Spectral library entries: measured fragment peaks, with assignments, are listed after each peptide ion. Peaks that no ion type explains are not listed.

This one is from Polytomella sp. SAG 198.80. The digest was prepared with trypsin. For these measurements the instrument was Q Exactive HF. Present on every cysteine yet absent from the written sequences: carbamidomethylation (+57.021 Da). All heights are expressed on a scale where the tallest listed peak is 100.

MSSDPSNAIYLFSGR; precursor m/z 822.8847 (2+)
```
1) 120.080; 7 [immonium F]
2) 136.075; 1 [immonium Y]
3) 175.118; 3 [y1]
4) 288.098; 1 [b3-H2O]
5) 306.109; 1 [b3]
6) 319.171; 2 [y3]
7) 370.171; 3 [internal PSNA]
8) 421.137; 2 [b4]
9) 466.240; 6 [y4]
10) 579.318; 6 [y5]
11) 603.820; 3 [y11-H2O²⁺]
12) 742.384; 31 [y6]
13) 855.469; 22 [y7]
14) 926.495; 14 [y8]
15) 1040.540; 22 [y9]
16) 1127.564; 18 [y10]
17) 1224.628; 100 [y11]
```
P(correct): 0.99

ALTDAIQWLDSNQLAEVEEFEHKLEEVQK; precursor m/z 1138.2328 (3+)
```
1) 157.133; 3 [a2]
2) 159.090; 1 [immonium W]
3) 185.128; 4 [b2]
4) 217.083; 2 [internal TD]
5) 242.150; 2 [internal IQ]
6) 258.146; 3 [y2-NH3]
7) 268.166; 1 [b3-H2O]
8) 275.172; 2 [y2]
9) 286.176; 2 [b3]
10) 288.119; 10 [internal TDA]
11) 300.154; 2 [internal DAI]
12) 313.188; 2 [internal AIQ]
13) 315.144; 2 [internal QW]
14) 374.242; 5 [y3]
15) 383.192; 7 [b4-H2O]
16) 401.204; 11 [b4]
17) 415.198; 3 [internal WLD]
18) 444.246; 9 [a5]
19) 445.168; 4 [internal DSNQ]
20) 454.229; 15 [b5-H2O]
21) 472.240; 37 [b5]
22) 503.282; 8 [y4]
23) 567.314; 7 [b6-H2O]
24) 585.327; 14 [b6]
25) 632.323; 8 [y5]
26) 695.369; 4 [b7-H2O]
27) 713.379; 6 [b7]
28) 745.417; 19 [y6]
29) 822.404; 4 [y13²⁺]
30) 873.510; 23 [y7]
31) 899.466; 7 [b8]
32) 922.451; 11 [y15²⁺]
33) 1010.560; 37 [y8]
34) 1100.054; 7 [y18²⁺]
35) 1135.045; 9 [y19-NH3²⁺]
36) 1143.561; 50 [y19²⁺]
37) 1192.573; 11 [y20-NH3²⁺]
38) 1201.082; 56 [y20²⁺]
39) 1248.613; 16 [y21-H2O²⁺]
40) 1257.611; 89 [y21²⁺]
41) 1270.605; 29 [b22²⁺]
42) 1286.665; 29 [y10]
43) 1341.632; 43 [y22-H2O²⁺]
44) 1350.661; 72 [y22²⁺]
45) 1406.171; 100 [y23-NH3²⁺]
46) 1415.706; 50 [y11]
47) 1544.749; 62 [y12]
48) 1643.811; 68 [y13]
49) 1772.856; 47 [y14]
50) 1843.916; 99 [y15]
51) 1956.975; 43 [y16]
```
P(correct): 0.99

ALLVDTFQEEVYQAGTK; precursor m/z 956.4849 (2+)
```
1) 120.080; 1 [immonium F]
2) 136.075; 2 [immonium Y]
3) 147.112; 1 [y1]
4) 157.133; 4 [a2]
5) 185.127; 12 [b2]
6) 248.159; 1 [y2]
7) 276.133; 2 [internal FQ]
8) 292.128; 1 [internal YQ]
9) 298.210; 18 [b3]
10) 305.179; 4 [y3]
11) 316.148; 1 [internal VDT]
12) 328.184; 5 [internal LVD]
13) 358.160; 2 [internal EEV]
14) 369.285; 1 [a4]
15) 376.216; 11 [y4]
16) 387.151; 1 [internal QEE]
17) 391.193; 1 [internal VYQ]
18) 397.278; 1 [b4]
19) 405.174; 1 [internal FQE]
20) 487.246; 5 [y5-NH3]
21) 492.203; 2 [internal DTFQ]
22) 504.274; 12 [y5]
23) 512.306; 2 [b5]
24) 534.215; 2 [internal FQEE]
25) 667.337; 47 [y6]
26) 748.394; 2 [y7-H2O]
27) 766.404; 21 [y7]
28) 895.443; 26 [y8]
29) 1006.474; 14 [y9-H2O]
30) 1024.487; 44 [y9]
31) 1135.525; 33 [y10-NH3]
32) 1152.546; 40 [y10]
33) 1299.616; 49 [y11]
34) 1383.627; 14 [y12-NH3]
35) 1400.652; 34 [y12]
36) 1515.688; 100 [y13]
37) 1614.753; 26 [y14]
```
P(correct): 0.99

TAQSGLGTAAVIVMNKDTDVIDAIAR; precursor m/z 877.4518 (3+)
```
1) 101.071; 2 [immonium Q]
2) 145.097; 2 [a2]
3) 157.133; 1 [internal AI-CO]
4) 173.092; 2 [b2]
5) 175.119; 3 [y1]
6) 185.128; 5 [internal AI]
7) 246.155; 2 [y2]
8) 301.150; 4 [b3]
9) 430.277; 12 [y4]
10) 540.276; 4 [b6-H2O]
11) 558.283; 2 [b6]
12) 608.825; 2 [y11²⁺]
13) 658.381; 5 [y6]
14) 731.372; 6 [y13²⁺]
15) 757.459; 16 [y7]
16) 780.904; 9 [y14²⁺]
17) 837.448; 11 [y15²⁺]
18) 872.471; 5 [y8]
19) 922.494; 7 [y17²⁺]
20) 958.023; 13 [y18²⁺]
21) 973.523; 26 [y9]
22) 1028.036; 8 [y20-H2O²⁺]
23) 1037.038; 28 [y20²⁺]
24) 1088.551; 48 [y10]
25) 1122.096; 20 [y22²⁺]
26) 1165.609; 19 [y23²⁺]
27) 1216.646; 22 [y11]
28) 1330.688; 65 [y12]
29) 1461.732; 95 [y13]
30) 1560.798; 100 [y14]
31) 1673.891; 73 [y15]
32) 1772.950; 25 [y16]
```
P(correct): 0.90

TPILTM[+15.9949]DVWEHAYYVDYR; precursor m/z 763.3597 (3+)
```
1) 110.071; 3 [immonium H]
2) 136.075; 2 [immonium Y]
3) 159.092; 2 [immonium W]
4) 171.112; 5 [a2]
5) 175.119; 5 [y1]
6) 183.149; 7 [internal PI-CO]
7) 199.107; 4 [b2]
8) 211.143; 5 [internal PI]
9) 215.139; 2 [internal LT]
10) 227.175; 3 [internal IL]
11) 263.070; 1 [internal M[+15.9949]D]
12) 284.197; 2 [a3]
13) 294.180; 3 [b3-H2O]
14) 312.190; 11 [b3]
15) 321.154; 2 [y2-NH3]
16) 324.227; 3 [internal PIL]
17) 338.181; 63 [y2]
18) 362.136; 2 [internal M[+15.9949]DV]
19) 364.115; 4 [internal TM[+15.9949]D]
20) 425.276; 4 [b4]
21) 463.181; 2 [internal TM[+15.9949]DV]
22) 477.201; 3 [internal LTM[+15.9949]D]
23) 543.755; 7 [y8²⁺]
24) 552.269; 4 [y4]
25) 701.313; 10 [y10²⁺]
26) 715.338; 21 [y5]
27) 750.848; 7 [y11²⁺]
28) 757.348; 24 [parent-H2O³⁺]
29) 878.403; 62 [y6]
30) 900.403; 26 [y14-CH4SO²⁺]
31) 932.409; 14 [y14²⁺]
32) 949.436; 74 [y7]
33) 1086.499; 76 [y8]
34) 1215.535; 63 [y9]
35) 1401.623; 100 [y10]
```
P(correct): 0.99